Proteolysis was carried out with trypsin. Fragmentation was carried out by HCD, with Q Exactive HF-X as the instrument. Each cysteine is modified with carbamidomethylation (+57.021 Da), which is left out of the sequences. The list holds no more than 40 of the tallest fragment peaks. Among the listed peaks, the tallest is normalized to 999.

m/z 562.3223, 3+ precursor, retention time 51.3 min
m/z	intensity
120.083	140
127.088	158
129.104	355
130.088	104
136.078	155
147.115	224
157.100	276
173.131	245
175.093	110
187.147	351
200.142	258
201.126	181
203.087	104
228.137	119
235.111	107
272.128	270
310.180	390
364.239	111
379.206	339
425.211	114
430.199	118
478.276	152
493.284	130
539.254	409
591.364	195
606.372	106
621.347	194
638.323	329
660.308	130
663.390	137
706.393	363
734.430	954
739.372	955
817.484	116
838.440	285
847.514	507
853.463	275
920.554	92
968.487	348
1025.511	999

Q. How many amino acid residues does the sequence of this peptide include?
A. 15 residues in total.

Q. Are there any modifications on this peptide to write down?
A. The answer is no.

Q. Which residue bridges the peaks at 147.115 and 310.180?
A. gap=163.065; residue=tyrosine (Y); residue mass=163.063

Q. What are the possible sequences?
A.
  LLHELGALVTVNDYK [0.99]

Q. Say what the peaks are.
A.
y1-H2O 129.10
y1-NH3 130.09
Y immonium 136.08
y1 147.12
int VT-CO 173.13
int VT 201.13
y2 310.18
b3 364.24
y3 425.21
int TVND 430.20
b4 493.28
y4 539.25
b5 606.37
y5 638.32
b6 663.39
b7 734.43
y6 739.37
y7 838.44
b8 847.51
Probable second peptide in the scan: VGDFDLVTMK (2+), giving b2 157.10, b3 272.13, y3 379.21, y4 478.28, y5 591.36, y6 706.39, y7 853.46, y8 968.49, y9 1025.51